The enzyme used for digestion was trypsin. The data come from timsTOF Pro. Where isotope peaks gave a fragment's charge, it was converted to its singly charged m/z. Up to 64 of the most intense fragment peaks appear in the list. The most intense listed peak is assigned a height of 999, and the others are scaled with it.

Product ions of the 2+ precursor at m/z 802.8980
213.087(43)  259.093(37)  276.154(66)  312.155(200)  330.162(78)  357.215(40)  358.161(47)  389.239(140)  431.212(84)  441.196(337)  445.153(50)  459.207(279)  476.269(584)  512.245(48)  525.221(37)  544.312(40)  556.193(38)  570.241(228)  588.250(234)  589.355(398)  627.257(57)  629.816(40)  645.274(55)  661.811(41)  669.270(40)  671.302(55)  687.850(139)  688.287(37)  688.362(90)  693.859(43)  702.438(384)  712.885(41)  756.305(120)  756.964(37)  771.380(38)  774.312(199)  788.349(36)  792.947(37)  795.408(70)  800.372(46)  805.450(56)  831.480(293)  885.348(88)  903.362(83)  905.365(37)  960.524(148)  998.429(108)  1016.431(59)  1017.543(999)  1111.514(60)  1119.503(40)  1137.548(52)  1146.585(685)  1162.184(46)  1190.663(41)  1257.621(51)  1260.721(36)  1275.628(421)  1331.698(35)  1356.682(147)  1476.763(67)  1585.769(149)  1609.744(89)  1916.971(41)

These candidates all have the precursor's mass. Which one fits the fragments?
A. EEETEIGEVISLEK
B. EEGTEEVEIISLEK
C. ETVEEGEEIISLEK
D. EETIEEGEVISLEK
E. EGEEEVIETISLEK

Final answer: C, ETVEEGEEIISLEK.

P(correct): 0.99
Interpreted peaks: 276.15 -> y2 +EK, 389.24 -> y3 +L, 476.27 -> y4 +S, 589.36 -> y5 +I, 702.44 -> y6 +I, 831.48 -> y7 +E, 960.52 -> y8 +E, 1017.54 -> y9 +G, 1146.59 -> y10 +E, 1275.63 -> y11 +E, 687.85 -> y12 2+ +V, 330.16 -> b3 +ETV, 459.21 -> b4 +E, 588.25 -> b5 +E, 645.27 -> b6 +G, 774.31 -> b7 +E, 903.36 -> b8 +E, 1016.43 -> b9 +I, 1257.62 -> y11-H2O, 1356.68 -> y12-H2O, 213.09 -> b2-H2O, 312.16 -> b3-H2O, 441.20 -> b4-H2O, 570.24 -> b5-H2O, 627.26 -> b6-H2O, 756.31 -> b7-H2O, 885.35 -> b8-H2O, 998.43 -> b9-H2O, 1111.51 -> b10-H2O, 431.21 -> a4, 259.09 -> internal-EE, 358.16 -> internal-VEE, 445.15 -> internal-EEGE